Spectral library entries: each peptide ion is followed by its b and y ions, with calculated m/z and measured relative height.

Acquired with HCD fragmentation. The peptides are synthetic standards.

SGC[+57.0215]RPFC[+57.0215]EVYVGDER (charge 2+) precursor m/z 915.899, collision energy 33
145.061	1	b2
175.119	31	y1
304.162	100	y2
305.091	4	b3
461.193	16	b4
476.210	6	y4
497.697	2	b8^2
547.231	2	b9^2
558.245	2	b5
575.278	3	y5
738.342	7	y6
763.856	2	y12^2
837.410	6	y7
843.872	1	y13^2
966.453	3	y8
994.387	11	b8
1093.455	8	b9
1126.483	5	y9
1256.519	4	b10
1273.552	4	y10
1355.587	6	b11
1370.604	33	y11
1412.609	2	b12
1527.635	66	b13
1656.678	8	b14

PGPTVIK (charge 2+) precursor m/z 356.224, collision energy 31
147.113	89	y1
155.081	65	b2
260.197	20	y2
279.186	28	y5^2
307.697	2	y6^2
353.182	6	b4
359.265	16	y3
452.250	43	b5
460.313	6	y4
557.366	46	y5
565.334	10	b6
614.387	100	y6

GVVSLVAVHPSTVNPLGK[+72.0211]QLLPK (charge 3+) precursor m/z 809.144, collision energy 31
147.113	49	y1
157.097	100	b2
244.166	95	y2
256.166	21	b3
343.198	40	b4
357.250	24	y3
428.269	26	y7^2
456.282	11	b5
470.334	6	y4
533.337	8	y9^2
574.327	3	b12^2
590.358	8	y10^2
623.861	5	b13^2
680.883	2	b14^2
798.508	2	y6
814.462	11	b17^2
850.988	8	y15^2
855.530	23	y7
862.515	9	b9
900.523	13	y16^2
914.520	2	b18^2
936.041	13	y17^2
968.614	19	y8
978.549	4	b19^2
985.575	32	y18^2
1065.667	23	y9
1085.633	11	y20^2
1135.168	13	y21^2
1179.710	5	y10
1360.758	3	b14
1379.826	1	y12
1457.811	4	b15
1563.911	15	y14
1828.033	2	b18

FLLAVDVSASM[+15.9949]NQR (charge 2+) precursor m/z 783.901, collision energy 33
175.119	21	y1
261.160	100	b2
303.178	3	y2
374.244	46	b3
417.220	7	y3
445.281	22	b4
454.716	2	y8^2
544.349	6	b5
564.256	4	y4
651.288	13	y5
659.376	4	b6
722.325	18	y6
809.357	54	y7
908.425	30	y8
1023.452	72	y9
1122.521	40	y10
1193.558	33	y11
1306.642	12	y12

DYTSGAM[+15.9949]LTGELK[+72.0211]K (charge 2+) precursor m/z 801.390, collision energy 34
147.113	36	y1
279.098	68	b2
347.229	63	y2
380.145	25	b3
460.313	46	y3
504.276	7	y8^2
524.199	4	b5
589.356	11	y4
595.236	11	b6
611.821	3	y11^2
646.377	76	y5
747.425	100	y6
860.509	70	y7
1007.544	36	y8
1078.581	18	y9
1135.603	49	y10
1222.635	52	y11
1323.682	16	y12

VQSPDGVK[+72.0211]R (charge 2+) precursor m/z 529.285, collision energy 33
175.119	14	y1
228.134	38	b2
315.166	12	b3
323.680	1	y5^2
372.206	21	y6^2
375.235	5	y2
415.722	7	y7^2
442.230	1	b8^2
474.303	1	y3
479.751	1	y8^2
531.325	31	y4
646.352	11	y5
743.405	58	y6
830.437	100	y7
958.495	3	y8

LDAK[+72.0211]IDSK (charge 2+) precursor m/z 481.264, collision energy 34
147.113	18	y1
229.118	47	b2
234.145	61	y2
300.155	5	b3
349.172	43	y3
367.208	2	y6^2
462.256	49	y4
500.271	15	b4
662.372	26	y5
728.383	2	b6
733.409	75	y6
848.436	100	y7

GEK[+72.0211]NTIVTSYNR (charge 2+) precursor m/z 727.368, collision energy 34
175.119	14	y1
187.071	7	b2
289.162	7	y2
387.187	29	b3
452.225	10	y3
501.230	3	b4
539.257	27	y4
602.278	6	b5
634.336	2	y10^2
640.305	69	y5
640.312	69	b11^2
715.362	2	b6
739.373	100	y6
852.457	58	y7
953.505	47	y8
1067.548	64	y9
1267.664	8	y10

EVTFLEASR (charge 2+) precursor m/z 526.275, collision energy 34
175.119	22	y1
229.118	16	b2
262.151	7	y2
288.161	2	y5^2
330.166	5	b3
333.188	31	y3
462.231	73	y4
575.315	99	y5
722.383	58	y6
823.431	100	y7
922.499	2	y8

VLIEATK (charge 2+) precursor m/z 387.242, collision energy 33
147.113	54	y1
213.160	34	b2
248.160	73	y2
281.166	2	y5^2
319.198	81	y3
448.240	66	y4
561.324	100	y5
674.408	48	y6

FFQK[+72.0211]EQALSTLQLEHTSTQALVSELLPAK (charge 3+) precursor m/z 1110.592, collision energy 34
147.113	24	y1
218.150	14	y2
295.144	18	b2
315.203	100	y3
423.203	22	b3
428.287	14	y4
541.371	6	y5
623.319	15	b4
757.445	11	y7
1356.773	9	y13
1723.922	7	y16

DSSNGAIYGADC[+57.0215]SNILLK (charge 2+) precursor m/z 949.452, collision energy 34
147.113	100	y1
203.066	53	b2
260.197	53	y2
373.281	35	y3
532.200	56	b6
687.440	43	y6
1253.620	97	y11